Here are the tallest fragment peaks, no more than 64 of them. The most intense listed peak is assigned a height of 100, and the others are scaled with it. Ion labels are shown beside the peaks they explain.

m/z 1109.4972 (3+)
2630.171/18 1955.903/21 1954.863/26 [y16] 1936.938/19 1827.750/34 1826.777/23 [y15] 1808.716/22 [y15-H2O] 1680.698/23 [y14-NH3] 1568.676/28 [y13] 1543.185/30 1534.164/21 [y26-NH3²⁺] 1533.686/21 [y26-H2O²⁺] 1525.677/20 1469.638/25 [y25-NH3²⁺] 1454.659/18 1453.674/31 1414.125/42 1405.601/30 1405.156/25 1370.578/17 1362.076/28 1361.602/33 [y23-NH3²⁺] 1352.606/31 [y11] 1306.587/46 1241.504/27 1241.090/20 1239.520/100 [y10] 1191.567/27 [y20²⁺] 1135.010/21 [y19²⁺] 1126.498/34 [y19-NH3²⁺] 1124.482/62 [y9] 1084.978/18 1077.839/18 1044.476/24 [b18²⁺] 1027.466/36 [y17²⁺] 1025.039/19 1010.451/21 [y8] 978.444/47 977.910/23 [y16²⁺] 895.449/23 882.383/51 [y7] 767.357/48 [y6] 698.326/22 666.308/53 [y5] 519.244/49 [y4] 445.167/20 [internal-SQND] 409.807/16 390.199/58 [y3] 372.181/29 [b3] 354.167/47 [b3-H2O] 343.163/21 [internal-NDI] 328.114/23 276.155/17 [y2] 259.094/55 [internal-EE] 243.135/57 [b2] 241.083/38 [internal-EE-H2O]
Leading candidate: EIEESQNDITNVKEEDTIDNQDTFENEK (99%)
PTMs: none; Elemental formula: C136H212N36O61; Calculated monoisotopic mass: 3325.4594 Da; Precursor mass error: +3.1 ppm; Share of listed intensity explained: 65%; Cleavages seen: 18 of 27; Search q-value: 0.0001; Order taken from the database: E1-I2, E4-D8, T10-N11, D16-T17, E27-K28

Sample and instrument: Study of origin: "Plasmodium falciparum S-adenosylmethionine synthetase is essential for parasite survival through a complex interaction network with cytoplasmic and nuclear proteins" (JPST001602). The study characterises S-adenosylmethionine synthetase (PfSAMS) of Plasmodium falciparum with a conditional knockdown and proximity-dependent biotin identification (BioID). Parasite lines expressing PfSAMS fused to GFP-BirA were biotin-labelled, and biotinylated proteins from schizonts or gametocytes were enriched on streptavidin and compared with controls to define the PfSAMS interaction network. Sample conditions: organism: Plasmodium falciparum; strain: NF54; extract: streptavidin pull-down of biotinylated proteins; method: nanoLC-MS/MS Orbitrap Exploris 480 DDA positive mode. The enzyme used for digestion was trypsin. MS2 fragmentation method: HCD.